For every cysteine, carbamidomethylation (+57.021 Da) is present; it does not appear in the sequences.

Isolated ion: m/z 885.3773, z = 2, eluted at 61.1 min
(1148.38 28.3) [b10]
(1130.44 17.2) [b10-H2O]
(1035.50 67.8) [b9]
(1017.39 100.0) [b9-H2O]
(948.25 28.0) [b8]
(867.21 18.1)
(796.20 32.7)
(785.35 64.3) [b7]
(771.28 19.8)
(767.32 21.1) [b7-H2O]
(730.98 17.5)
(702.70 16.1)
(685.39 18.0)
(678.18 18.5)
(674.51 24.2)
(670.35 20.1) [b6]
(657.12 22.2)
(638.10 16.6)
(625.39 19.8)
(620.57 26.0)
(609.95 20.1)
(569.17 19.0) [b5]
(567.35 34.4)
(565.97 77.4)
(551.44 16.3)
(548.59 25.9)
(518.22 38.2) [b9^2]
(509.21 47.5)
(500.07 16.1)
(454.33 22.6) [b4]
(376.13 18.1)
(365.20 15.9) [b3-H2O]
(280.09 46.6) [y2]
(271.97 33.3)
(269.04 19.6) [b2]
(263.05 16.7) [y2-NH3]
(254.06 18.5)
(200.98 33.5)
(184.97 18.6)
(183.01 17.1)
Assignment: HMNADTDYSIAEAAFN
Confidence: 99%
Elemental formula: C75H108N20O28S; Calculated monoisotopic mass: 1768.7363 Da; Source protein: Maltose/maltodextrin-binding periplasmic protein (malE, P0AEX9); Position in protein: 229-244; Species: Escherichia coli; Measured neutral mass: 1768.740 Da; Cleavage: one end was not made by the enzyme

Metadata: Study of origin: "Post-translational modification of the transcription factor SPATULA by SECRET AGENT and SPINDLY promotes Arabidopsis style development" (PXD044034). The sample under study is from Arabidopsis thaliana. The study asks how the O-glycosyltransferases SECRET AGENT (O-GlcNAc) and SPINDLY (O-fucose) modify the transcription factor SPATULA during Arabidopsis style development. SPT–sYFP was immunoprecipitated from young inflorescences of a complementation line and of sec-5 and spy-3 mutant backgrounds, gel-separated, and the SPT band analysed for glycosylated N-terminal peptides; in vitro glycosylation assays were also analysed. The sample: material: inflorescence. The enzyme used for digestion was trypsin. The mass spectrometer used was Orbitrap Fusion, with HCD as the fragmentation method. Fragment tolerance: 0.5 m/z.